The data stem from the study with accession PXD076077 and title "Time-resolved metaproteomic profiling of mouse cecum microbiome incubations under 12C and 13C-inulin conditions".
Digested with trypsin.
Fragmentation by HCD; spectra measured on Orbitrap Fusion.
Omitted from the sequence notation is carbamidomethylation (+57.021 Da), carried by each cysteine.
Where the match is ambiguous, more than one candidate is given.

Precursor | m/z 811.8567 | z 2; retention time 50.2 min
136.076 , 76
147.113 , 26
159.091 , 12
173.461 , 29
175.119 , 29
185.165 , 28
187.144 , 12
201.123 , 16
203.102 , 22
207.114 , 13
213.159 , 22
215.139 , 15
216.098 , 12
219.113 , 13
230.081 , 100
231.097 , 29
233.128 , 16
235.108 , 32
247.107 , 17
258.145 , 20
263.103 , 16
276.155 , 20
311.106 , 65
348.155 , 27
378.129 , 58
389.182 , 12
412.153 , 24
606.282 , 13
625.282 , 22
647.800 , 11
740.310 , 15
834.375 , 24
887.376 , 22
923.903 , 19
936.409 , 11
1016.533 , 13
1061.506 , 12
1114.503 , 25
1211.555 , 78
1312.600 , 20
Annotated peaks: y1 = 147.113 | y2 = 276.155 | y5 = 625.282 | y6 = 740.310 | y7 = 887.376 | y10 = 1114.503 | y11 = 1211.555 | y11(2+) = 606.282 | y12 = 1312.600 | b2 = 311.106 | b3 = 412.153 | y2-18 = 258.145 | y12-18(2+) = 647.800 | b2-64 = 247.107 | b3-64 = 348.155 | AY-28 internal = 207.114 | AY internal = 235.108 | FD internal = 263.103 | imm. Y = 136.076
Likeliest peptide: YM[Oxidation]TPGGIFDAYDEK
Reliability: 0.99
Calculated monoisotopic mass: 1621.6970 Da | Precursor mass error: +1.1 ppm | Cleavages seen: 8 of 13 | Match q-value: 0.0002 | Measured neutral mass: 1621.699 Da | Order not shown by the fragments: Y1-M2, G5-I7, A10-D12